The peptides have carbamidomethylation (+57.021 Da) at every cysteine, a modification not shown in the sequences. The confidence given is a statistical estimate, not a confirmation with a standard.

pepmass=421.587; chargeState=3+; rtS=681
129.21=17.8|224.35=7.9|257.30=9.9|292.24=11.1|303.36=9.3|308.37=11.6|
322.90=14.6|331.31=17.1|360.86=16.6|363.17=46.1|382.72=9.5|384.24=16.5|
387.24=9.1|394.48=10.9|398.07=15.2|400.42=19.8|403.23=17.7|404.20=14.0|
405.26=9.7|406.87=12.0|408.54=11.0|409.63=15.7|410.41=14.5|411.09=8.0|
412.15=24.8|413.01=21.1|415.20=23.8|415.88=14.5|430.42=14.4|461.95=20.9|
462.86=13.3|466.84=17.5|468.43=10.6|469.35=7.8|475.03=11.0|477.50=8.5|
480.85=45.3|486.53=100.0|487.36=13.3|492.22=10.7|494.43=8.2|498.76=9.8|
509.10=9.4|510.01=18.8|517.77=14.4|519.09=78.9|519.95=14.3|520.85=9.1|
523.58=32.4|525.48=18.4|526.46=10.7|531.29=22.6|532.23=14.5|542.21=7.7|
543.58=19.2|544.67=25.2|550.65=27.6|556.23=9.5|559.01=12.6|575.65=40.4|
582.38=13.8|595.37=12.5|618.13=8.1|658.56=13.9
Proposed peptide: YKGQKDLVIAK
Confidence: 0.99
Formula: C58H99N15O16; Calculated monoisotopic mass: 1261.7394 Da; Share of listed intensity explained: 22%; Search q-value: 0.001; Organism: Rattus norvegicus; Precursor neutral mass: 1261.739 Da; Order not shown by the fragments: Y1-K2, G3-K5
Fragment ions: 292.24 is b2 | 303.36 is b5(2+) | 331.31 is y3 | 360.86 is b6(2+) | 430.42 is y4 | 466.84 is b8(2+) | 486.53 is y9(2+) | 523.58 is b9(2+) | 542.21 is y10-17(2+) | 559.01 is b10(2+) | 658.56 is y6

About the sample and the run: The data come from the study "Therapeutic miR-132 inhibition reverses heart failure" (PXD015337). The sample originates from Rattus norvegicus. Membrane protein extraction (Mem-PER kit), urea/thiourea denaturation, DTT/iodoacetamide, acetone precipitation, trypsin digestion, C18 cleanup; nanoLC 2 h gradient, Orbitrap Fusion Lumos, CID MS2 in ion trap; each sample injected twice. Experimental condition: material: neonatal rat cardiomyocytes, membrane protein fraction. Digestion: trypsin. Instrument for these spectra: Orbitrap Fusion Lumos. Expect fragment mass errors of up to 0.5 m/z.